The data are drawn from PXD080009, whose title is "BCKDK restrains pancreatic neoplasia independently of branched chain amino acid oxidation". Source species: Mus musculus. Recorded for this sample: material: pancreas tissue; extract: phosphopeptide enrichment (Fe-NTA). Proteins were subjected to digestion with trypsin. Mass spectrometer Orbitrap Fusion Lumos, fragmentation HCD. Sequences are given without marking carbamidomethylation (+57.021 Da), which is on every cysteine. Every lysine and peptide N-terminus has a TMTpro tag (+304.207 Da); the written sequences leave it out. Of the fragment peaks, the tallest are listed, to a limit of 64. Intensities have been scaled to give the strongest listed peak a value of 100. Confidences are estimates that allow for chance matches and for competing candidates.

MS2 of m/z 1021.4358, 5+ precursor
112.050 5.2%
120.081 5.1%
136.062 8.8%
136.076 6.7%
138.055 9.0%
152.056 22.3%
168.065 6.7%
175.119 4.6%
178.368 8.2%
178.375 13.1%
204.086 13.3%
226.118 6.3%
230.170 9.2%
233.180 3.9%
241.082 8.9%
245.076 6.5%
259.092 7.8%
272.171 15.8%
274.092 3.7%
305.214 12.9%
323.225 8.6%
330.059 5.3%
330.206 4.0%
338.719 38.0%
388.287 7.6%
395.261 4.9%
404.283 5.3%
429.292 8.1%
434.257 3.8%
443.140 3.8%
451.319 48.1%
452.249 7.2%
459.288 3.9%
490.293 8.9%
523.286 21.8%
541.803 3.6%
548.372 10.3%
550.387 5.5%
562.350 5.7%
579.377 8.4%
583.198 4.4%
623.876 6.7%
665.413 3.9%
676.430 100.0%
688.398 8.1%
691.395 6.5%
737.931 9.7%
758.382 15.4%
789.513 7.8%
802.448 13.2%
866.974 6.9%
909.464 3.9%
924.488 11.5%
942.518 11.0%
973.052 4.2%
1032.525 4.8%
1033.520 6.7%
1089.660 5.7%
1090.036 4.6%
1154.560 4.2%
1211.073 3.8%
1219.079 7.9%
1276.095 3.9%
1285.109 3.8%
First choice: M[Oxidation]APPPKEVEEDSEDEEMS[Phospho]EDEDDS[Phospho]S[Phospho]GEEEVVIPQK
Match confidence: favoured, 65%
Other contenders: none of these (outside chance, 35%)
Measured neutral mass: 5102.143 Da
Peak identities:
* 226.118 = int. PQ
* 241.082 = int. EE-H2O
* 245.076 = int. ED
* 259.092 = int. EE
* 305.214 = tag ion
* 330.206 = y_3-NH3++
* 338.719 = y_3++
* 395.261 = y_4++
* 451.319 = y_1
* 452.249 = b_1
* 459.288 = b_2-CH4SO
* 523.286 = b_2
* 562.350 = y_2-NH3
* 579.377 = y_2
* 623.876 = b_6++
* 676.430 = y_3
* 688.398 = b_7++
* 737.931 = b_8++
* 789.513 = y_4
* 802.448 = b_9++
* 866.974 = b_10++
* 924.488 = b_11++
* 1032.525 = b_13++
* 1090.036 = b_14++
* 1154.560 = b_15++
* 1219.079 = b_16++
* 1276.095 = b_17-NH3++